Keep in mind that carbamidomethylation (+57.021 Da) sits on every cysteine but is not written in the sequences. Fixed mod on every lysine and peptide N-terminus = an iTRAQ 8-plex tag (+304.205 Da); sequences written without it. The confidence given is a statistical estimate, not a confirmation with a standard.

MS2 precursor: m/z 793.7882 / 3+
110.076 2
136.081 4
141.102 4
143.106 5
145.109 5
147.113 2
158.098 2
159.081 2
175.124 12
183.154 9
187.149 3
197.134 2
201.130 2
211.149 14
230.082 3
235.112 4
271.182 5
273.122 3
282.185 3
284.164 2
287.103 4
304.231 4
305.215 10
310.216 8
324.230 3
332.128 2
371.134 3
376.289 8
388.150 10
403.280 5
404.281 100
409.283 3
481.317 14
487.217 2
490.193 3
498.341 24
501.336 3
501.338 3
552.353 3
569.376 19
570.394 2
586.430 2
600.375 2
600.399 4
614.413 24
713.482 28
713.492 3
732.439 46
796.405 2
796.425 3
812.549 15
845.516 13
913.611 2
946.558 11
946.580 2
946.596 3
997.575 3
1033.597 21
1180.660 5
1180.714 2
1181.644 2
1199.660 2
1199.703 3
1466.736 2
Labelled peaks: 498.341 y4, 569.376 y5, 732.439 y6, 845.516 y7, 946.580 y8, 1033.597 y9, 1180.660 y10, 1466.736 y13, 404.281 b1, 501.336 b2, 614.413 b3, 713.482 b4, 812.549 b5, 913.611 b6, 1199.703 b9, 271.182 y2-NH3, 481.317 y4-NH3, 552.353 y5-NH3, 376.289 a1, 586.430 a3, 324.230 internal PLI, 409.283 internal PIVV, 305.215 tag ion
Shortlist: {"VPIVVTGNDFSTLYAPLIR": "50%", "VPVIVTGNDFSTLYAPLIR": "45%"}
The fragments do not clearly separate these candidates.
Precursor neutral mass: 2378.343 Da

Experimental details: The material is from Arachis hypogaea. Sample conditions: run type: fraction series; material: shell; extract: high-pH reversed-phase peptide fraction; itraq channels: mixed treatment conditions. Peptides were generated by digestion with trypsin. MS/MS acquired on TripleTOF 5600.